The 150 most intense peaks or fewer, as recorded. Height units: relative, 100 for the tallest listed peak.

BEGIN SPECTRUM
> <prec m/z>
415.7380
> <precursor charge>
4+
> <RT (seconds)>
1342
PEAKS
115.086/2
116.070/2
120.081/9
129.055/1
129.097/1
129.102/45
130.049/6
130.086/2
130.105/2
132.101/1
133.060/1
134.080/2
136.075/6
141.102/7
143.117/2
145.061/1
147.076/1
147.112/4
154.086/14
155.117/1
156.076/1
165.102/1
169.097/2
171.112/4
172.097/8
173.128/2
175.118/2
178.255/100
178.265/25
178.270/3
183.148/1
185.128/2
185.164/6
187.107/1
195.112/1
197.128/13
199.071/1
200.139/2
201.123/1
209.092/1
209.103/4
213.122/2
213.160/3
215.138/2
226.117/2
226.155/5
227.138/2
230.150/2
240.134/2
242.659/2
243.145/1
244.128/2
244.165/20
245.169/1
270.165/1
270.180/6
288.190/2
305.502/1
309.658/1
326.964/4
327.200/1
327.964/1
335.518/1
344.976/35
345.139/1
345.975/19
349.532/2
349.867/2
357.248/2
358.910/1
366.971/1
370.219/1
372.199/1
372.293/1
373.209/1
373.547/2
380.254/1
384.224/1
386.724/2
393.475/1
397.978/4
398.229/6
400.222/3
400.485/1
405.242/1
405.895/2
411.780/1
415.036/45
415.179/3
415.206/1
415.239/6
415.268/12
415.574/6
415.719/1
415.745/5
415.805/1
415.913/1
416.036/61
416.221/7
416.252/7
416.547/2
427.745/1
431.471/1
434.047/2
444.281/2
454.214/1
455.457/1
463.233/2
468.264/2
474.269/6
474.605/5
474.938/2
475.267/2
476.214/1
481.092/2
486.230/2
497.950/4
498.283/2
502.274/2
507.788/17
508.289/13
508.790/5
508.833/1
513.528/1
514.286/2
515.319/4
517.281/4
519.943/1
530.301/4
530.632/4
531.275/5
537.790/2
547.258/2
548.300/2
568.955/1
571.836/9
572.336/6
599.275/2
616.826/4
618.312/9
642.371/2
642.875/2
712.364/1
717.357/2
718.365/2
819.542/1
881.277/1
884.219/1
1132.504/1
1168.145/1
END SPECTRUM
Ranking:
  APAHAARAKEAAASLPK | 90%
PTMs: none | Formula: C72H122N24O21 | Mass error: +0.8 ppm | Matched intensity: 19% | Backbone bonds with an ion: 11 of 16 | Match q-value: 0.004 | Source protein: Fibronectin type III domain-containing protein 1 (FNDC1, Q4ZHG4) | Residues: 1093-1109 | Observed mass: 1658.923 Da | Stretches of unproven order: A5-E10
Fragment ions: 129.102 [y1-H2O], 244.165 [y2], 141.102 [a2], 398.229 [y16++++ isotope], 474.269 [y14+++], 474.605 [y14+++ isotope], 226.155 [y2-H2O], 147.112 [y1], 515.319 [y5], 397.978 [y16++++], 497.950 [y15+++], 530.301 [y16+++], 530.632 [y16+++ isotope], 502.274 [b10++], 642.371 [y13++], 444.281 [y4], 130.105 [y1-H2O isotope], 498.283 [y15+++ isotope], 240.134 [b3], 357.248 [y3], 642.875 [y13++ isotope], 537.790 [b11++], 474.938 [y14+++ 2nd isotope], 169.097 [b2], 130.086 [y1-NH3], 227.138 [y2-NH3], 475.267 [y14+++ 3rd isotope], 245.169 [y2 isotope]

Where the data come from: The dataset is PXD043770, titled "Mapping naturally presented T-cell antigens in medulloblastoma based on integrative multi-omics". Sample species: Homo sapiens. Recorded for this sample: material: brain tumor tissue; clinical group: medulloblastoma; extract: HLA class II immunoprecipitation (Tü39 and L243). The samples were not digested with a protease. Peptides were fragmented with HCD and the spectra were recorded on Orbitrap Fusion Lumos.